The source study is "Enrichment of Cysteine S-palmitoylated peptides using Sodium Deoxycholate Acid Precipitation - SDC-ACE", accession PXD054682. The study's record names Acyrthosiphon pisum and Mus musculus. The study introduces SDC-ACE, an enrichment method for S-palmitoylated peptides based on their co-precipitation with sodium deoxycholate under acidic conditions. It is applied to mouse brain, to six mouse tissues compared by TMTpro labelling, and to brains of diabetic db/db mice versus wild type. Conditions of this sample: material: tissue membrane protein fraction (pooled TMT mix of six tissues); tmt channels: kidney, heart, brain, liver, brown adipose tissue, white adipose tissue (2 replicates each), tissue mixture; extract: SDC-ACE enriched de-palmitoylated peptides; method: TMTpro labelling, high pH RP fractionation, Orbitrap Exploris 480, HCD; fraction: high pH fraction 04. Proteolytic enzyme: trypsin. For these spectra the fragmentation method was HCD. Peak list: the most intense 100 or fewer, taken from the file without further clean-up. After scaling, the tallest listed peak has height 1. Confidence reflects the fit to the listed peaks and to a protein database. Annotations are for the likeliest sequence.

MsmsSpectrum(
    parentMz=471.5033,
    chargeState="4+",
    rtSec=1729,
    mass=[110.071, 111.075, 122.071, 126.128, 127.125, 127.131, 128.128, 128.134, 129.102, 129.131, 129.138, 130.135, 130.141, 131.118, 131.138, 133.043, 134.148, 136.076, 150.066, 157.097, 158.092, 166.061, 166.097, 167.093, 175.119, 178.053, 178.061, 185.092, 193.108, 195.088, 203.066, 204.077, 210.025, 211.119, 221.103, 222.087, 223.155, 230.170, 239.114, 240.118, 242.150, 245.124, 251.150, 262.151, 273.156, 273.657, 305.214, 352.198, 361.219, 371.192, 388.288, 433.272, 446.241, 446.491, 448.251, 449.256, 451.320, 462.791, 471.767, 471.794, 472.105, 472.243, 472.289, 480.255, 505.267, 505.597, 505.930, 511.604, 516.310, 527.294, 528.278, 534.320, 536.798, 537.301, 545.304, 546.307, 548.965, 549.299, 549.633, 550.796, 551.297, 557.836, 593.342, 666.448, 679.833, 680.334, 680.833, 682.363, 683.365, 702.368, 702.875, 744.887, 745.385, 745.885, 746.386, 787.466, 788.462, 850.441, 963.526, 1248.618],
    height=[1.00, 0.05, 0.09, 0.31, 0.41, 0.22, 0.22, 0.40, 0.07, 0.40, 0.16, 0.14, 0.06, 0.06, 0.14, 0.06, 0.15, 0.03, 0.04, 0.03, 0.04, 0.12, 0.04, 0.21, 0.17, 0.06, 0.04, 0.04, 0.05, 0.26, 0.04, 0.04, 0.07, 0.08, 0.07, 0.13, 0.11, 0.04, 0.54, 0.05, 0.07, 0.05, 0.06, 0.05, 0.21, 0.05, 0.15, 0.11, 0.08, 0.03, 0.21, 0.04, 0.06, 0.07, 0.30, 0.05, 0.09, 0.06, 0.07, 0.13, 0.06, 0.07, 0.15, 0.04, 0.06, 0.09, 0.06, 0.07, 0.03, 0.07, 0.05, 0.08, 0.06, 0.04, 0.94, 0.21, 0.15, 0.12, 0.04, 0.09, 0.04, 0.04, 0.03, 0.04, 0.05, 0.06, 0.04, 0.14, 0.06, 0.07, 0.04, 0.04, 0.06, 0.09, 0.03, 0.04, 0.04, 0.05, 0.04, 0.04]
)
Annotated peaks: 175.119 y1, 262.151 y2, 361.219 y3, 448.251 y4, 545.304 y5, 273.156 y5²⁺, 682.363 y6, 557.836 y7²⁺, 702.368 y9²⁺, 548.965 y11³⁺, 446.241 y12⁴⁺, 239.114 b2, 352.198 b3, 480.255 b4, 158.092 y1-NH3, 245.124 y2-NH3, 527.294 y5-H2O, 528.278 y5-NH3, 221.103 b2-H2O, 211.119 a2, 157.097 int(PS-CO), 185.092 int(PS), 223.155 int(HI-CO), 242.150 int(IQ), 251.150 int(HI), 371.192 int(IQE), 593.342 int(C(cam)K(tmtpro)), 850.441 int(QEC(cam)K(tmtpro)), 110.071 immonium H, 133.043 immonium C(cam), 305.214 intact tag, 126.128 reporter ion, 127.125 reporter ion, 127.131 reporter ion, 128.128 reporter ion, 128.134 reporter ion, 129.131 reporter ion, 129.138 reporter ion, 130.135 reporter ion, 130.141 reporter ion, 131.138 reporter ion, 134.148 reporter ion, 111.075 immonium H 13C, 240.118 b2 13C, 273.657 y5²⁺ 13C, 446.491 y12⁴⁺ 13C, 449.256 y4 13C, 546.307 y5 13C, 549.299 y11³⁺ 13C, 549.633 y11³⁺ 13C2, 683.365 y6 13C, 702.875 y9²⁺ 13C
Proposed peptides:
1. THIQEC(cam)K(tmtpro)HPSVSR: confident
Modified residues: carbamidomethylation on C6 and a TMTpro tag on K7
Theoretical neutral mass: 1881.9804 Da
Error: +2.0 ppm
Explained intensity: 71%
Bond coverage: 11 of 12
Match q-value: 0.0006
Source protein: Mucolipin-1 (Mcoln1, Q99J21)
Residues whose order the peaks leave open: E5-C6